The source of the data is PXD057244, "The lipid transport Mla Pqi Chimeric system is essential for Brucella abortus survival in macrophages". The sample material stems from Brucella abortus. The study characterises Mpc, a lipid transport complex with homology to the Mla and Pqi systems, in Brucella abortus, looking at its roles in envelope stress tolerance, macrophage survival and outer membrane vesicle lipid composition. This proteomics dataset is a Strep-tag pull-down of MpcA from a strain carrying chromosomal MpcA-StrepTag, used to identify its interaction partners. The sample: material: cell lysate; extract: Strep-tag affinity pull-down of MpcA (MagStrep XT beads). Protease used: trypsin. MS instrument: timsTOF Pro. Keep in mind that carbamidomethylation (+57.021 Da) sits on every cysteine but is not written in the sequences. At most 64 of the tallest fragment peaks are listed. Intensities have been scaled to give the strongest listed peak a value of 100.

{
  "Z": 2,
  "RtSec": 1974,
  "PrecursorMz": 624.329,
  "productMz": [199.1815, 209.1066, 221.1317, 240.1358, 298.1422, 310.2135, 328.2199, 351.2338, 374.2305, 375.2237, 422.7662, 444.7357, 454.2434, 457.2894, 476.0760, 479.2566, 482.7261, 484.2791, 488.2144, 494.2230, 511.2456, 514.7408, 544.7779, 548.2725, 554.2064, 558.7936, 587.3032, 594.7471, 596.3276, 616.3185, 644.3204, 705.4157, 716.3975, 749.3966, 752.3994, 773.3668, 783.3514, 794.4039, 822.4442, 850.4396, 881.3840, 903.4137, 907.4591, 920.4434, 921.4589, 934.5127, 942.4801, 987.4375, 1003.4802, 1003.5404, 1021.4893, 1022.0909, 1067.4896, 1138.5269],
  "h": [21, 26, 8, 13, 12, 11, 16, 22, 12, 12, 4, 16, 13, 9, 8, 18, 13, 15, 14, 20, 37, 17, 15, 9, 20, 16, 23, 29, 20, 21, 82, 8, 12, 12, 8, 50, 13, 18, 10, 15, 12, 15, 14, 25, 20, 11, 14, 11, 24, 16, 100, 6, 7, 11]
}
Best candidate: IITFEGAFHGR, probability 0.99
Modified residues: none; Molecular formula: C58H86N16O15; Theoretical neutral mass: 1246.6459 Da; Backbone bonds with an ion: 5 of 10; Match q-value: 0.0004; Source protein: Acetylornithine aminotransferase (argD, Q57F57); Protein positions: 127-137; Species: Brucella abortus; Order taken from the database: A7-R11
Assignments: 1021.4893 = y9 | 644.3204 = y6 | 773.3668 = y7 | 511.2456 = y9²⁺ | 920.4434 = y8 | 1003.4802 = y9-H2O | 587.3032 = y5 | 199.1815 = a2 | 558.7936 = y10-H2O²⁺ | 328.2199 = b3 | 903.4137 = y8-NH3 | 310.2135 = b3-H2O | 457.2894 = b4-H2O